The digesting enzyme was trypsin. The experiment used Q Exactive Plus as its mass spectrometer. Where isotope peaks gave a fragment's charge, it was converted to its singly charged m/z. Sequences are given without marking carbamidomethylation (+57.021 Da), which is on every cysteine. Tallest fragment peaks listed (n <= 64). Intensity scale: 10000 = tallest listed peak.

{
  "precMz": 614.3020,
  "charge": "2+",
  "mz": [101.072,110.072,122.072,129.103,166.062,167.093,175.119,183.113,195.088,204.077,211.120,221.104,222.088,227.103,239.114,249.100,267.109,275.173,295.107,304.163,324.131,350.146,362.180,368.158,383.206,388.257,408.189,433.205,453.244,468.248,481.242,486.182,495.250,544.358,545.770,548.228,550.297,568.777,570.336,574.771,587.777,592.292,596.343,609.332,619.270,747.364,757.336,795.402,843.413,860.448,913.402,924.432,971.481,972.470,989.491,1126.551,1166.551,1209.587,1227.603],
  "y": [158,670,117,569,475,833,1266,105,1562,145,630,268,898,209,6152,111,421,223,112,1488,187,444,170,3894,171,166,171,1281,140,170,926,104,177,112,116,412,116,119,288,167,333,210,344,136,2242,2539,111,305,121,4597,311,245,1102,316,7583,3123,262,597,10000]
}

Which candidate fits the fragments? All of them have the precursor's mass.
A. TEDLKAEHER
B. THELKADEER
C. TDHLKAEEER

Pick B, THELKADEER. Compare the matched b and y ions: 4 for A, 15 for B and 6 for C.

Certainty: very high, 99%
Fragment annotation:
| m/z | ion |
|---|---|
| 175.119 | y1+ |
| 304.163 | y2+ |
| 433.205 | y3+ |
| 548.228 | y4+ |
| 619.270 | y5+ |
| 747.364 | y6+ |
| 860.448 | y7+ |
| 989.491 | y8+ |
| 495.250 | y8++ |
| 1126.551 | y9+ |
| 239.114 | b2+ |
| 368.158 | b3+ |
| 481.242 | b4+ |
| 609.332 | b5+ |
| 795.402 | b7+ |
| 971.481 | y8-H2O+ |
| 972.470 | y8-NH3+ |
| 221.104 | b2-H2O+ |
| 350.146 | b3-H2O+ |
| 211.120 | a2+ |
| 453.244 | a4+ |
| 1227.603 | p+ |
| 249.100 | internal HE-H2O |
| 267.109 | internal HE |
| 110.072 | imm. H |